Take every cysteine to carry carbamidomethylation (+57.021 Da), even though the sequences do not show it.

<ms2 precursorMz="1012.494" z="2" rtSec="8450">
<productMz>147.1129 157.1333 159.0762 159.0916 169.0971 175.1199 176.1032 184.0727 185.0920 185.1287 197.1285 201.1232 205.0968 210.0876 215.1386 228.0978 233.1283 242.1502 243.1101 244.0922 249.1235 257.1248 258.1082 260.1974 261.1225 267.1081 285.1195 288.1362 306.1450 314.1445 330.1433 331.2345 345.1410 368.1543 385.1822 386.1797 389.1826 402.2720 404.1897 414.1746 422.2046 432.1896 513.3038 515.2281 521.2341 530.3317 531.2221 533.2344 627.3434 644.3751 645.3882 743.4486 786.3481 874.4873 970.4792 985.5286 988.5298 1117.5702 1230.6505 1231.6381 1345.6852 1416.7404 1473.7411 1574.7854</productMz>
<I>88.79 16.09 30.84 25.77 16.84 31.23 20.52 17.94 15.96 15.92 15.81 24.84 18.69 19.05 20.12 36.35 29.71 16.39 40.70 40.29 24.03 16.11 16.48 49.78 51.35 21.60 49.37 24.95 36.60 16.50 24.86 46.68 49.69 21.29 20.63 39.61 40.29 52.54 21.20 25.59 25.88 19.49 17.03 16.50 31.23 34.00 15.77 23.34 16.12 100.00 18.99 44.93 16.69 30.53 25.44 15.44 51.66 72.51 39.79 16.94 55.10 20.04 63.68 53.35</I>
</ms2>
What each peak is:
| m/z | ion |
|---|---|
| 147.11 | y(1) +K |
| 260.20 | y(2) +L |
| 331.23 | y(3) +A |
| 402.27 | y(4) +A |
| 530.33 | y(5) +Q |
| 644.38 | y(6) +N |
| 743.45 | y(7) +V |
| 874.49 | y(8) +M |
| 988.53 | y(9) +N |
| 1117.57 | y(10) +E |
| 1230.65 | y(11) +I |
| 1345.69 | y(12) +D |
| 1473.74 | y(14) +GA |
| 1574.79 | y(15) +T |
| 513.30 | y(5)-NH3 |
| 627.34 | y(6)-NH3 |
| 228.10 | b(3)-H2O |
| 285.12 | b(4)-H2O |
| 432.19 | b(5)-H2O |
| 533.23 | b(6)-H2O |
| 157.13 | AL-CO internal |
| 159.08 | TG internal |
| 185.13 | AL internal |
| 205.10 | GF internal |
| 243.11 | NQ internal |
| 244.09 | EN internal |
| 249.12 | FT internal |
| 288.14 | TGF-H2O internal |
| 306.15 | TGF internal |
| 314.14 | NQA internal |
| 345.14 | TGAD internal |
| 385.18 | NQAA internal |
ID: GSTGFTGADIENMVNQAALK [99%]
Mods: none
Elemental formula: C85H138N24O31S
Intensity explained: 64%
Organism: Caenorhabditis elegans
Precursor neutral mass: 2022.973 Da
Order not fixed by the main ion series: G1-F5, G7-A8

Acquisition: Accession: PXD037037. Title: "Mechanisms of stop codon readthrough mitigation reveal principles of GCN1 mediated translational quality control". Organisms in this study: Caenorhabditis elegans and Homo sapiens. Peptides were generated by digestion with trypsin. Which instrument and fragmentation? Q Exactive HF and HCD.